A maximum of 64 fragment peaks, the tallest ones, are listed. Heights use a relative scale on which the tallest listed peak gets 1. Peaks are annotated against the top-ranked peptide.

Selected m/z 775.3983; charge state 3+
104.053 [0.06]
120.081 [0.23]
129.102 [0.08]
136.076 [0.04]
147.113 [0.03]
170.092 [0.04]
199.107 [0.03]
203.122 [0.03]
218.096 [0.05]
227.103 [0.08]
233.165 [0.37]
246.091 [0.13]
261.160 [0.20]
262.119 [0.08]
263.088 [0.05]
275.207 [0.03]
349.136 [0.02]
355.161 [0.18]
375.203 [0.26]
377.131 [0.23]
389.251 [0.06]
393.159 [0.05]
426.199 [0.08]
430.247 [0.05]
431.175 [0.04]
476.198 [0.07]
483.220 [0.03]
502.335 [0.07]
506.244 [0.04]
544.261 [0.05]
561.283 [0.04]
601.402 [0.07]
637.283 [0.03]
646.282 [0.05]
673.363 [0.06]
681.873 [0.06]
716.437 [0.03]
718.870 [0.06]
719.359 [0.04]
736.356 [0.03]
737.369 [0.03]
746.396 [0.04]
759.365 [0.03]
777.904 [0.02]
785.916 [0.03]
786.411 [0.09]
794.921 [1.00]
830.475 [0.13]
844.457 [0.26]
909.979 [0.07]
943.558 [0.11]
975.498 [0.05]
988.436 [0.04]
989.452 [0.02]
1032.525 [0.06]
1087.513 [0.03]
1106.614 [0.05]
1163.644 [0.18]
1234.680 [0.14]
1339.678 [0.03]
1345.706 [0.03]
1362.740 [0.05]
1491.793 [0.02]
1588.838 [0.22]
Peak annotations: 147.113 [y_1 +K], 275.207 [y_2 +K], 389.251 [y_3 +N], 502.335 [y_4 +L], 601.402 [y_5 +V], 716.437 [y_6 +D], 830.475 [y_7 +N], 943.558 [y_8 +I], 1106.614 [y_9 +Y], 1163.644 [y_10 +G], 1234.680 [y_11 +A], 1362.740 [y_12 +Q], 681.873 [y_12^2], 1491.793 [y_13 +E], 746.396 [y_13^2], 1588.838 [y_14 +P], 794.921 [y_14^2], 844.457 [y_15^2 +V], 909.979 [y_16^2 +M], 975.498 [y_17^2 +M], 1032.525 [y_18^2 +N], 261.160 [b_2 +LF], 375.203 [b_3 +N], 506.244 [b_4 +M], 637.283 [b_5 +M], 736.356 [b_6 +V], 129.102 [y_1-18], 1345.706 [y_12-17], 673.363 [y_12-17^2], 785.916 [y_14-18^2], 786.411 [y_14-17^2], 233.165 [a_2], 199.107 [internal PE-28], 218.096 [internal NM-28], 227.103 [internal PE], 246.091 [internal NM], 262.119 [internal FN], 263.088 [internal MM], 355.161 [internal PEQ], 377.131 [internal NMM], 393.159 [internal FNM], 426.199 [internal PEQA], 476.198 [internal NMMV], 483.220 [internal PEQAG], 646.282 [internal PEQAGY], 104.053 [Imm-M], 120.081 [Imm-F], 136.076 [Imm-Y]
Peptide: LFNMMVPEQAGYINDVLNKK
Assignment confidence: 0.99
Modified residues: none; Theoretical neutral mass: 2323.1705 Da; Precursor mass error: +1.1 ppm; Explained intensity: 90%; Bonds covered: 18 of 19; Organism: Cellulophaga lytica; Observed mass: 2323.173 Da; Specificity: one end was not made by the enzyme; Order not fixed by the main ion series: L1-F2

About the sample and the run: The study's record names Cellulophaga lytica and Pseudosulfitobacter pseudonitzschiae. Sample details: material: cells from agar colonies; medium: RMAR agar (1.2% agar). The peptides result from digestion with trypsin. Mass spectrometer Orbitrap Exploris 480, fragmentation HCD.